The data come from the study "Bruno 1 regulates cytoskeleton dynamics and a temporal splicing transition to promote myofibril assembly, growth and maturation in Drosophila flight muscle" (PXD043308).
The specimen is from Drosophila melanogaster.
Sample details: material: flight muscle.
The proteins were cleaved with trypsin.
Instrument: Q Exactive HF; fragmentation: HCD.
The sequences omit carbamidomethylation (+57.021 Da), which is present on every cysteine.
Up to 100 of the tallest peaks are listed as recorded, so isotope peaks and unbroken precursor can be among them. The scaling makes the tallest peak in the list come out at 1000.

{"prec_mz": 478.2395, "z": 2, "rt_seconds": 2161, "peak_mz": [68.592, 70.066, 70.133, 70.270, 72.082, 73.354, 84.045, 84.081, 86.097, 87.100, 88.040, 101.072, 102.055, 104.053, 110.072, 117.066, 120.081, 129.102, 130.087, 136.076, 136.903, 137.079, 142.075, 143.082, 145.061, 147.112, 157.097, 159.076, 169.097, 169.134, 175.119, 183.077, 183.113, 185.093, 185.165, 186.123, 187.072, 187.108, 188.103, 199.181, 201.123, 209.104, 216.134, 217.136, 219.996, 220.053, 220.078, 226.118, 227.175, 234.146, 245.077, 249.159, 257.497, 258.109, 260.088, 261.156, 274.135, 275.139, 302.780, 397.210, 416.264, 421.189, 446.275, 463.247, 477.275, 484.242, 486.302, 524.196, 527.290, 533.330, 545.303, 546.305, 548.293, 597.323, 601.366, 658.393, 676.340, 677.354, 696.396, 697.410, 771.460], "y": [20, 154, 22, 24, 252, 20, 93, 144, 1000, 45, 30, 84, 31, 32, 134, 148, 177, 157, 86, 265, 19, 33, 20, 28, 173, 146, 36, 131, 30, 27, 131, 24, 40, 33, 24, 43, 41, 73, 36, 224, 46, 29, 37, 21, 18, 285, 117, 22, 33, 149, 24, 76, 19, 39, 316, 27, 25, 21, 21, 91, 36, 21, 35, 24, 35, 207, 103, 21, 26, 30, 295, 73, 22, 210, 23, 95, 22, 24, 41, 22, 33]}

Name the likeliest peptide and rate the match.
* SGDVLSYSK [0.99]

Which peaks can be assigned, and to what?
| m/z | ion |
|---|---|
| 86.10 | L/I immonium |
| 260.09 | b3 |
| 136.08 | Y immonium |
| 72.08 | V immonium |
| 597.32 | y5 |
| 484.24 | y4 |
| 145.06 | b2 |
| 129.10 | y1-H2O |
| 234.15 | y2 |
| 117.07 | a2 |
| 147.11 | y1 |
| 84.08 | K-NH3 immonium |
| 397.21 | y3 |
| 130.09 | y1-NH3 |
| 201.12 | LS internal |
| 87.10 | L/I immonium iso1 |
| 696.40 | y6 |
| 183.11 | LS-H2O internal |
| 216.13 | y2-H2O |
| 137.08 | Y immonium iso1 |
| 88.04 | D immonium |

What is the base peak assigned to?
Peak at m/z 86.097, assigned L/I immonium: the immonium ion of leucine or isoleucine.